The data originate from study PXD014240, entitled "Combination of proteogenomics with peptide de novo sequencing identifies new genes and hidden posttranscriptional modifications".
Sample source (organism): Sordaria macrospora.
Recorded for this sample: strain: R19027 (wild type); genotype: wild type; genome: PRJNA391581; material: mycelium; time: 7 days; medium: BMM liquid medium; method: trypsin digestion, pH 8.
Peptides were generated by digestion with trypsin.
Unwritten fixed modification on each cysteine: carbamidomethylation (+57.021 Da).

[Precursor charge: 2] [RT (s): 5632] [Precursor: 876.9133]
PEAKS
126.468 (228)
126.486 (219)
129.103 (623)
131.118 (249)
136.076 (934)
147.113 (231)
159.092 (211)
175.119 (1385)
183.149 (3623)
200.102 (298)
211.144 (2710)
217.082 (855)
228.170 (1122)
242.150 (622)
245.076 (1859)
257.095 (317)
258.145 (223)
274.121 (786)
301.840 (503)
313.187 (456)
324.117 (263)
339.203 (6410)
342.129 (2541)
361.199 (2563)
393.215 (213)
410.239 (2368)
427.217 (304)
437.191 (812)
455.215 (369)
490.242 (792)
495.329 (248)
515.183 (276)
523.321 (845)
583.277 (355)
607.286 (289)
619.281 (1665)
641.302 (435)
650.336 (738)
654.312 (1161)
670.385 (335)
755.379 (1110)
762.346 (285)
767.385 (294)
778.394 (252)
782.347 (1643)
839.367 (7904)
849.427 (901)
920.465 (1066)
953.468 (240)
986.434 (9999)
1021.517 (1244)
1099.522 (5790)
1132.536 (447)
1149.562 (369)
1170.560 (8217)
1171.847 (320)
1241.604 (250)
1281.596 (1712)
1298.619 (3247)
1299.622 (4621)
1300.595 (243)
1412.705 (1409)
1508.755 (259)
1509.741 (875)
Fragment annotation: imm. Y (136.08), imm. W (159.09), y1 (175.12), int. PL-CO (183.15), int. QA (200.10), int. PL (211.14), a2 (217.08), int. LQ (242.15), b2 (245.08), int. LQA (313.19), b3-H2O (324.12), int. PLQ (339.20), b3 (342.13), y2 (361.20), int. PLQA (410.24), a4 (427.22), b4 (455.22), y3 (490.24), int. PLQAL (523.32), b5 (583.28), y4 (619.28), y10-NH3++ (641.30), b6 (654.31), y5 (782.35), y6 (839.37), b9-H2O (953.47), y7 (986.43), y8 (1099.52), y9 (1170.56), y10-NH3 (1281.60), y10 (1298.62), y10 isotope (1299.62), y12 (1508.76)
Peptide: DEPLQALFGYEEWR, 0.99
Mods: none | Chemical formula: C81H113N19O25 | Calculated mass: 1751.8155 Da | Precursor mass error: -2.0 ppm | Share of listed intensity explained: 82% | Cleavages seen: 12 of 13 | Order not shown by the fragments: D1-E2